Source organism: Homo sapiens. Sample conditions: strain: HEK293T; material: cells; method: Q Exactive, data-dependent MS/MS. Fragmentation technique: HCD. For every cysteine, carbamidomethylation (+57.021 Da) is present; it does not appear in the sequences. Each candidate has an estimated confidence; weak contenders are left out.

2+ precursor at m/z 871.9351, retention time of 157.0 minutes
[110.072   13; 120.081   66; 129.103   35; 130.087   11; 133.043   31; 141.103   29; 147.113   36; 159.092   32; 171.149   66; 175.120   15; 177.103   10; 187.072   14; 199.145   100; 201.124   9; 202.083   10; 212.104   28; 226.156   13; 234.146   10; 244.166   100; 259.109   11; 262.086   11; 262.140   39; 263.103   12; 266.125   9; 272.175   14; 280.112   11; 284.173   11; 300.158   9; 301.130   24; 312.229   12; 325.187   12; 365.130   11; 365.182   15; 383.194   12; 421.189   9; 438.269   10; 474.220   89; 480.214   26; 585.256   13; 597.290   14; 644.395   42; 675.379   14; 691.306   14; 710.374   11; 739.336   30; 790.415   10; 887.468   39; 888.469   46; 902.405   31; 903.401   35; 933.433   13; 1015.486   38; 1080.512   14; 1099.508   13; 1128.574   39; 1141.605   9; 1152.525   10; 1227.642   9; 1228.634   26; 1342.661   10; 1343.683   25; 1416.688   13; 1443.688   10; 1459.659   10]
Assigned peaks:
- 110.072: Imm-H
- 129.103: y1-H2O+
- 130.087: y1-NH3+
- 147.113: y1+
- 187.072: b2+
- 262.140: y2+
- 300.158: b3+
- 383.194: b4-H2O+
- 474.220: y4+
- 585.256: y5-NH3+
- 597.290: b6-H2O+
- 710.374: b7-H2O+
- 739.336: y6+
- 902.405: y7+
- 903.401: y7+ isotope
- 1015.486: y8+
- 1128.574: y9+
- 1141.605: b10+
- 1227.642: y10+
- 1342.661: y11+
Top candidate: EGLTDVILYHQPDDK, high
Mods: none
Chemical formula: C77H119N19O27
Share of listed intensity explained: 33%
Protein: Heterogeneous nuclear ribonucleoprotein Q (SYNCRIP, O60506)
Protein's organism: Homo sapiens
Neutral mass: 1741.856 Da